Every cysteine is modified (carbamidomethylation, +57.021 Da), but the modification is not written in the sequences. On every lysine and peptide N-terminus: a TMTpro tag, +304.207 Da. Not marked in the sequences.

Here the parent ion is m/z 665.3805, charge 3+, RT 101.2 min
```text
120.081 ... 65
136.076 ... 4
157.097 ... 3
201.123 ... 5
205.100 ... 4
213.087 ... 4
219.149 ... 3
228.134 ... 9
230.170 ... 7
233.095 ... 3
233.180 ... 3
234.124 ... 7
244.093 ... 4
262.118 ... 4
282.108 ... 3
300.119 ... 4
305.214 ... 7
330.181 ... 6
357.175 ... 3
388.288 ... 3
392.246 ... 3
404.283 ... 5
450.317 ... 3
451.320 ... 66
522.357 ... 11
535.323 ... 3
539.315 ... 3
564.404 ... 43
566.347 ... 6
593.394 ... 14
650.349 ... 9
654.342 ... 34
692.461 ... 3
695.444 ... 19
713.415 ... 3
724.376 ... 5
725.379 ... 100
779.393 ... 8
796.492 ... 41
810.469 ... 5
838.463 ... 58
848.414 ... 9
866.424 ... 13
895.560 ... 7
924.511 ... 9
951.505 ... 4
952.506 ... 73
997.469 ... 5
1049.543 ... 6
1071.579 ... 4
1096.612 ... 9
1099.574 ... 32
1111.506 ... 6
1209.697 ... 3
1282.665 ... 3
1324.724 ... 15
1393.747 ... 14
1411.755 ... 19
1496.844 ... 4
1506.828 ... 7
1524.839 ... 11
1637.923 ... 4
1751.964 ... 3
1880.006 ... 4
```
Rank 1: SFDALNFVTMLK (almost certain)
PTMs: only the fixed ones; Theoretical neutral mass: 1993.1204 Da; Error: -0.3 ppm; Share of listed intensity explained: 71%; Bond coverage: 11 of 11; Protein match: 3'-5' RNA helicase YTHDC2 (Ythdc2, A0A8I5ZKH1); Position in protein: 717-728; Neutral mass: 1993.120 Da
Peak identities: 725.38 = b4, 952.51 = b6, 451.32 = y1, 120.08 = imm F, 838.46 = b5, 564.40 = y2, 796.49 = y4, 654.34 = b3, 1099.57 = b7, 695.44 = y3, 924.51 = a6, 228.13 = int LN, 305.21 = cleaved tag, 895.56 = y5, 234.12 = int NF-CO, 201.12 = int VT, 810.47 = a5, 205.10 = int TM-CO, 1071.58 = a7, 262.12 = int NF, 539.32 = b2, 1282.67 = b9-NH3, 392.25 = b1, 233.10 = int TM

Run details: The sample originates from Rattus norvegicus. The sample: material: hippocampus; time: young adult (8 weeks old at start); tmt mix: ethanol gavage and water gavage rats; fraction: 21. The digesting enzyme was trypsin. Acquisition instrument: Q Exactive HF.